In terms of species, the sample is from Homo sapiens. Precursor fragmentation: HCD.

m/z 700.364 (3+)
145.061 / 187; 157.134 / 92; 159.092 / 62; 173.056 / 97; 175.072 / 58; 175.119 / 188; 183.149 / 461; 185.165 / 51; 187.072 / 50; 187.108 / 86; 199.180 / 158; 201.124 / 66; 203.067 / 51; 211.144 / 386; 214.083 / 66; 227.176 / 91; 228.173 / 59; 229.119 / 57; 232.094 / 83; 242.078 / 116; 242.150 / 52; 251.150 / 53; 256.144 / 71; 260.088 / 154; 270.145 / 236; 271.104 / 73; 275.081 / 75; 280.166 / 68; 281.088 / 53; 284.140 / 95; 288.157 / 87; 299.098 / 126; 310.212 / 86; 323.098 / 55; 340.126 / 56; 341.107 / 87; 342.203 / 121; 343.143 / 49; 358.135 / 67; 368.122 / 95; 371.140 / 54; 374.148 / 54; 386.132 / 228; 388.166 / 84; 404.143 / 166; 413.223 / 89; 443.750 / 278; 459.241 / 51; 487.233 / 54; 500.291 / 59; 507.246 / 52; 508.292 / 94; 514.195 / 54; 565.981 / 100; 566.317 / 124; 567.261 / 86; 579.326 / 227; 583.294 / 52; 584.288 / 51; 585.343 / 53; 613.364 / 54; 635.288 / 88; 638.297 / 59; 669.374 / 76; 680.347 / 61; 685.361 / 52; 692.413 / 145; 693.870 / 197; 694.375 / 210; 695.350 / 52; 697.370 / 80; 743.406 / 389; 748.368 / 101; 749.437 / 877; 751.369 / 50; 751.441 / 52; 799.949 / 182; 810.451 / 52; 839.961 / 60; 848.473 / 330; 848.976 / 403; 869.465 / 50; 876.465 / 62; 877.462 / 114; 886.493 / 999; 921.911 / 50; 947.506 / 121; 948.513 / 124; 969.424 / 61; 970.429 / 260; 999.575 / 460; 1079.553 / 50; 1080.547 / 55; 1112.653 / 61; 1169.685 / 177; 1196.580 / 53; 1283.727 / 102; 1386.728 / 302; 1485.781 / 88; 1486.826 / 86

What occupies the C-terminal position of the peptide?
R = arginine.

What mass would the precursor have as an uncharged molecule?
Evaluating 3 × (m/z − 1.00728) gives 2098.070 Da.

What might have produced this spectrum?
DSGSPLVC[Carbamidomethyl]NGLIHGIASFVR (near certain, 99%)

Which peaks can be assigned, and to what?
175.072  a2
175.119  y1
203.067  b2
232.094  a3
242.078  b3-H2O
242.150  internal-GIA
260.088  b3
310.212  internal-PLV
374.148  internal-VC[Carbamidomethyl]N
443.750  y8++
487.233  internal-LVC[Carbamidomethyl]N
500.291  y9++
508.292  y4
579.326  y5
584.288  internal-PLVC[Carbamidomethyl]N
585.343  y11++
692.413  y6
749.437  y7
869.465  y8-NH3
886.493  y8
999.575  y9
1112.653  y10
1169.685  y11
1283.727  y12

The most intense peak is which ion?
m/z 886.493 represents y8, namely the last 8 residues (HGIASFVR), charge 1+.

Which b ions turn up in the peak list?
b2 and b3.

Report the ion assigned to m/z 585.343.
At m/z 585.343 the ion is y11++, which denotes the last 11 residues (GLIHGIASFVR), charge 2+.